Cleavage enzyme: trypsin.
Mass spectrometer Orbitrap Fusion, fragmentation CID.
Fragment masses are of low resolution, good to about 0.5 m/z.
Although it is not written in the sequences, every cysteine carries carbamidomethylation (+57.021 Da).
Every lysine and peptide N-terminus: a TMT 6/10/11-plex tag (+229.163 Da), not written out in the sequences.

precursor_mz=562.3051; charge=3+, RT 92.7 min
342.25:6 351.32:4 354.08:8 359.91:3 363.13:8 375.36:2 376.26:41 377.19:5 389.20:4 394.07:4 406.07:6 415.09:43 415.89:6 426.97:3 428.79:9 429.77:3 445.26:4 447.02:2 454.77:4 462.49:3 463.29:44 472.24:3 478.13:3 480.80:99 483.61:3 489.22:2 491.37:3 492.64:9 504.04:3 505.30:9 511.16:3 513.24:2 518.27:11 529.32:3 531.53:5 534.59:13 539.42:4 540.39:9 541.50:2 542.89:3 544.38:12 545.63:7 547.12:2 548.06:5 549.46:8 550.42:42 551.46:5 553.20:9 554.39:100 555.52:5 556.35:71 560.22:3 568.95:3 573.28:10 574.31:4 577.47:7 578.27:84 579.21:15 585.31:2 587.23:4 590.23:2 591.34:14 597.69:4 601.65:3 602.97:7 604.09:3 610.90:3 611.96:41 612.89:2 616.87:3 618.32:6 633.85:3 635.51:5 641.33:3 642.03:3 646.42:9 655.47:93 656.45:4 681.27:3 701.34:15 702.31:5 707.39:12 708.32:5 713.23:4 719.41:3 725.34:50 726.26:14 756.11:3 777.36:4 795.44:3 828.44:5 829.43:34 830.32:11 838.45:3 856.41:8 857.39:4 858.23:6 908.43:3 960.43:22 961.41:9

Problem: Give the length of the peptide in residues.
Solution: The peptide is 10 residues long.

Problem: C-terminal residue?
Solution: Lysine [K].

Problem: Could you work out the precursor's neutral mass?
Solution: 1683.893 Da, which is the difference m/z − 1.00728 multiplied by 3.

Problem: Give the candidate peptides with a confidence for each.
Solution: ELTQQMFDSK
Conf.: confident
Runners-up: nothing close

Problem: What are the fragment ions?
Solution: 376.26 (y1 +K) | 463.29 (y2 +S) | 578.27 (y3 +D) | 725.34 (y4 +F) | 363.13 (y4++) | 856.41 (y5 +M) | 428.79 (y5++) | 492.64 (y6++ +Q) | 472.24 (b2 +EL) | 573.28 (b3 +T) | 701.34 (b4 +Q) | 829.43 (b5 +Q) | 415.09 (b5++) | 960.43 (b6 +M) | 480.80 (b6++) | 554.39 (b7++ +F) | 611.96 (b8++ +D) | 655.47 (b9++ +S) | 445.26 (y2-H2O) | 707.39 (y4-H2O) | 646.42 (b9-H2O++) | 556.35 (precursor-H2O+++) | 377.19 (y1 13C) | 574.31 (b3 13C) | 579.21 (y3 13C) | 702.31 (b4 13C) | 726.26 (y4 13C) | 830.32 (b5 13C) | 857.39 (y5 13C) | 961.41 (b6 13C)